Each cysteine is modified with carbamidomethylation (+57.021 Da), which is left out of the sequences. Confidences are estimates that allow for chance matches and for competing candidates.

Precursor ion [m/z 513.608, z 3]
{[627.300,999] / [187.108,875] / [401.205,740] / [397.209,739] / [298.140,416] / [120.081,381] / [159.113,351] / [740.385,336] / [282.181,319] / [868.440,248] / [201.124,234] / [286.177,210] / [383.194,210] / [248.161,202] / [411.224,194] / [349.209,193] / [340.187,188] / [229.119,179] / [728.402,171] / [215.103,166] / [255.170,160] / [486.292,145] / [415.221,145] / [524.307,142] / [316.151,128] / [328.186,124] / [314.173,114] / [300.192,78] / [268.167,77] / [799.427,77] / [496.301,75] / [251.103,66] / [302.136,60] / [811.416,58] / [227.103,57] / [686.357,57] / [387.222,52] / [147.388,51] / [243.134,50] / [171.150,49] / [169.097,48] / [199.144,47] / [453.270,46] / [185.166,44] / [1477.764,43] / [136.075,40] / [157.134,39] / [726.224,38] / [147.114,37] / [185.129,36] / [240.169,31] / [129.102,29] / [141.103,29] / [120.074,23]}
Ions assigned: 147.114 (y1); 248.161 (y2); 349.209 (y3); 627.300 (y5); 740.385 (y6); 811.416 (y7); 868.440 (y8); 169.097 (b2); 298.140 (b3); 411.224 (b4); 524.307 (b5); 728.402 (b7); 799.427 (b8); 129.102 (y1-H2O); 397.209 (y7-H2O 2+); 141.103 (a2); 157.134 (int(AI-CO)); 185.129 (int(AI)); 201.124 (int(ID-CO)); 227.103 (int(PE)); 229.119 (int(ID)); 243.134 (int(EL)); 340.187 (int(PEL)); 453.270 (int(PELI)); 120.081 (imm F); 136.075 (imm Y)
Peptide call: APELIFGAIDYTTK
Reliability: 99%
Calculated mass: 1537.8028 Da
Intensity explained: 54%
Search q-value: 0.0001
Observed mass: 1537.802 Da
Order taken from the database: A1-P2, D10-Y11

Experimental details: The study covers Spodoptera frugiperda and Trichoplusia ni. Sample conditions: strain: High Five; material: cells; extract: tryptic peptides, high pH reversed-phase prefractionated; method: MaxQuant Andromeda peak list, HCD FTMS. Peptides were generated by digestion with trypsin. Where isotope peaks gave a fragment's charge, it was converted to its singly charged m/z.